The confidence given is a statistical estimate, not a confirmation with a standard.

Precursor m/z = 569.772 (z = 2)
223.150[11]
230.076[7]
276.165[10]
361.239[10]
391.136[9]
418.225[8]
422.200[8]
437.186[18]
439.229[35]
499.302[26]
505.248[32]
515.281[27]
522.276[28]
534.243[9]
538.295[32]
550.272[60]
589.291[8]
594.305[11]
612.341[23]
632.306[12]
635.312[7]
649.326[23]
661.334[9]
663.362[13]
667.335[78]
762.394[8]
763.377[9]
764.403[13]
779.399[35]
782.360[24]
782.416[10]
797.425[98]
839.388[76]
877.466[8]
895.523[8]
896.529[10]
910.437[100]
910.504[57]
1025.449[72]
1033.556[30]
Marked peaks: 276.165 [y2 +TR] | 439.229 [y3 +Y] | 538.295 [y4 +V] | 667.335 [y5 +E] | 782.360 [y6 +D] | 839.388 [y7 +G] | 910.437 [y8 +A] | 1025.449 [y9 +D] | 422.200 [y3-NH3] | 649.326 [y5-H2O]
Rank 1: LDAGDEVYTR [0.99]
Modifications: none
Formula: C48H75N13O19
Calculated mass: 1137.5302 Da
Matched intensity: 43%
Bond coverage: 8 of 9
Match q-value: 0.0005
Order not fixed by the main ion series: T9-R10

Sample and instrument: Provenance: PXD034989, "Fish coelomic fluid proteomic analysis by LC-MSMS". Proteolysis was carried out with trypsin. The instrument was timsTOF Pro.